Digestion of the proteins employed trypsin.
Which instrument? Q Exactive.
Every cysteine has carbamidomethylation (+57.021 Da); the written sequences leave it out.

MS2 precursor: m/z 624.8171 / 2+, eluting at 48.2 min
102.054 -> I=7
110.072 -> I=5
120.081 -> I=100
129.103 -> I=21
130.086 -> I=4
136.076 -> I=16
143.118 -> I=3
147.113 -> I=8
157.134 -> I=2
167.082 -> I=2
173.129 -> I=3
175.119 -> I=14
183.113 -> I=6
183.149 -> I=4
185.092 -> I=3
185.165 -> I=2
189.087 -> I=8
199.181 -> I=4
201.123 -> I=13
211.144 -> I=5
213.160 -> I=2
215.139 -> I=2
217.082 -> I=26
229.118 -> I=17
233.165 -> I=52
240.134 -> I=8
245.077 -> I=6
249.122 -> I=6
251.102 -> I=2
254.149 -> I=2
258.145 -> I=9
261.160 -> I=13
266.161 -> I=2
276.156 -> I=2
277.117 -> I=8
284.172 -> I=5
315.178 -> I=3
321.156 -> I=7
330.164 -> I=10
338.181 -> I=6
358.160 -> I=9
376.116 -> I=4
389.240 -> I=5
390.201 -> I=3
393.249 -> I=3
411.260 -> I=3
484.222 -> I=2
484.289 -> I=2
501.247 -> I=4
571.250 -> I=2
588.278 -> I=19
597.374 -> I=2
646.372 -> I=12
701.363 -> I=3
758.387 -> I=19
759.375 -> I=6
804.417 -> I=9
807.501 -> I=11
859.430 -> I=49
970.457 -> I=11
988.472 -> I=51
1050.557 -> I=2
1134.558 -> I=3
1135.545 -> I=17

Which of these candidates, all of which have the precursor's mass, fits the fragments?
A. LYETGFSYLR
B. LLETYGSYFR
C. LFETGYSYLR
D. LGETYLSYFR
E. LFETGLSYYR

It's E: LFETGLSYYR.

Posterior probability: 0.99
Assignments:
imm F: 120.08
a(2): 233.17
y(8): 988.47
y(7): 859.43
y(6): 758.39
y(4): 588.28
y(9): 1135.55
imm Y: 136.08
y(1): 175.12
internal LS: 201.12
b(2): 261.16
y(8)-H2O: 970.46
internal GLS: 258.15
internal FE: 277.12
internal GLS-H2O: 240.13
y(2)-NH3: 321.16
imm E: 102.05
internal LS-H2O: 183.11
internal FE-CO: 249.12
y(2): 338.18
y(3): 501.25
y(5): 701.36
b(3): 390.20
internal LS-CO: 173.13
internal SY: 251.10
y(4)-NH3: 571.25
y(3)-NH3: 484.22